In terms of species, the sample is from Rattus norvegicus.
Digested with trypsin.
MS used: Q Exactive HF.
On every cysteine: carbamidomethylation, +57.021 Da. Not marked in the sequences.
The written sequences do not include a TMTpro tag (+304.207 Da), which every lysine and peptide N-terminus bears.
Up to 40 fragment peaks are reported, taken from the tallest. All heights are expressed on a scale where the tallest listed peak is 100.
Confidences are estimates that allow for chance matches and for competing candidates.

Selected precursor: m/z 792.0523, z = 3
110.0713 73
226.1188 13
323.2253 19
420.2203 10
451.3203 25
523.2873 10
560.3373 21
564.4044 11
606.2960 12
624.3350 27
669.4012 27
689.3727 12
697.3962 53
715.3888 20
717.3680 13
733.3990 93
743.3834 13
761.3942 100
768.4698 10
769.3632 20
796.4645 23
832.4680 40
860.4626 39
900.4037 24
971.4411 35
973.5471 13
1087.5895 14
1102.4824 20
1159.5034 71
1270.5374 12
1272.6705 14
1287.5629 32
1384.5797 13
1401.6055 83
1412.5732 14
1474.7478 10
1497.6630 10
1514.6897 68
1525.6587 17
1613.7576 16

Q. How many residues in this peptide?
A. Peptide length = 18 residues.

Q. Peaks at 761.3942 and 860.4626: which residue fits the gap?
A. Measured gap 99.0684 versus residue mass 99.0684: a match to valine (V).

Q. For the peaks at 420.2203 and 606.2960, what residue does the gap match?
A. The two peaks differ by 186.0757; this matches tryptophan (W), residue mass 186.0793.

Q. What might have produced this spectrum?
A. AM[Oxidation]THVINQGMAMYWGTSR
Estimated confidence: confident

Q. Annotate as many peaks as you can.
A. 110.0713: imm. H, 420.2203: y(4), 523.2873: b(2), 560.3373: b(3)-CH4SO, 606.2960: y(5), 624.3350: b(3), 697.3962: b(4)-CH4SO, 733.3990: a(4), 743.3834: b(4)-H2O, 761.3942: b(4), 769.3632: y(6), 796.4645: b(5)-CH4SO, 832.4680: a(5), 860.4626: b(5), 900.4037: y(7), 971.4411: y(8), 973.5471: b(6), 1087.5895: b(7), 1102.4824: y(9), 1159.5034: y(10), 1270.5374: y(11)-NH3, 1272.6705: b(9), 1287.5629: y(11), 1384.5797: y(12)-NH3, 1401.6055: y(12), 1474.7478: b(11), 1497.6630: y(13)-NH3, 1514.6897: y(13), 1613.7576: y(14)

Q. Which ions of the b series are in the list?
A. b2, b3, b4, b5, b6, b7, b9 and b11.

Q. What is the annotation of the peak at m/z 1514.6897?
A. At m/z 1514.6897: y(13), corresponding to the last 13 residues (INQGMAMYWGTSR), charge 1+.

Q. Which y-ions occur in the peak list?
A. y4, y5, y6, y7, y8, y9, y10, y11, y12, y13 and y14.

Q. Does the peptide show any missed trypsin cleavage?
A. It has none.